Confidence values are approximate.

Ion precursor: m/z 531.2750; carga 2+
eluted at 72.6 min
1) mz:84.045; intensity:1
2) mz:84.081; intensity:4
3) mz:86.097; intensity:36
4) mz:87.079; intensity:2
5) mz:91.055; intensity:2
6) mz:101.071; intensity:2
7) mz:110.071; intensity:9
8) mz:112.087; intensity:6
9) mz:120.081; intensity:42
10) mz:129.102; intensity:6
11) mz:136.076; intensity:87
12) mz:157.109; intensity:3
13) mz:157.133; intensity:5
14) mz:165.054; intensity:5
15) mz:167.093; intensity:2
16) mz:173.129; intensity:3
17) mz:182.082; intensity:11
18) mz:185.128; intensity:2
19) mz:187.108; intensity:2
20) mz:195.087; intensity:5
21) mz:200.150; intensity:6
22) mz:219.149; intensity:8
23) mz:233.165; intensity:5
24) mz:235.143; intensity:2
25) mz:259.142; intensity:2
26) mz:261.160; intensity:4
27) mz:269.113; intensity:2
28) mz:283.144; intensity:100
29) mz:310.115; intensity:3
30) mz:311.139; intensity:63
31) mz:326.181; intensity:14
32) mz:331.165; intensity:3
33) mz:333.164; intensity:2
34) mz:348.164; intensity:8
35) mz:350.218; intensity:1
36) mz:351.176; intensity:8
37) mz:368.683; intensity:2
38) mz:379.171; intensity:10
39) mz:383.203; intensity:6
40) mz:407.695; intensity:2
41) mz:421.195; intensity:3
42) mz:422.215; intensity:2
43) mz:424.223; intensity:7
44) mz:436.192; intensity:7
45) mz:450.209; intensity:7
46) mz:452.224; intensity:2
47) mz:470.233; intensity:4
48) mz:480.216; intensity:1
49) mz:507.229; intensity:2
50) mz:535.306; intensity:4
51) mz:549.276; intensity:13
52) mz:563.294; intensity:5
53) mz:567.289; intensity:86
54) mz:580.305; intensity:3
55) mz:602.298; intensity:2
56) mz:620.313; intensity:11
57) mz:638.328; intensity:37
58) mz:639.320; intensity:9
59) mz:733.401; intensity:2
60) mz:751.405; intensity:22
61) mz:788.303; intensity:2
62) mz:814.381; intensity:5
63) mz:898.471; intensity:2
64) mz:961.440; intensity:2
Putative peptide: YFIAPSGHGL
Confidence in the match: confident, 99%
Modifications: none
Formula: C51H72N12O13
Share of listed intensity explained: 80%
Protein match: Septin-7 (SEPTIN7, Q16181)
Residues: 163-172
Species: Homo sapiens
Measured neutral mass: 1060.535 Da
Order not shown by the fragments: H8-L10
Assigned peaks:
a2	283.14
immonium Y	136.08
y6	567.29
b2	311.14
immonium F	120.08
y7	638.33
immonium L/I	86.10
y8	751.41
y3	326.18
y6-H2O	549.28
y7-H2O	620.31
PSGH internal	379.17
immonium H	110.07
PSGHG internal	436.19
b3	424.22
y4	383.20
IA-CO internal	157.13
FI-CO internal	233.17
GH internal	195.09
FI internal	261.16
y5	470.23
y9	898.47
IA internal	185.13
GH-CO internal	167.09
y8-H2O	733.40
y5-H2O	452.22

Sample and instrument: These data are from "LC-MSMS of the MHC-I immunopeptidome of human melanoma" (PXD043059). Origin (species): Homo sapiens. Experimental condition: extract: MHC class I immunoprecipitated peptides. No protease digestion was performed before the peptides were measured. Run on orbitrap.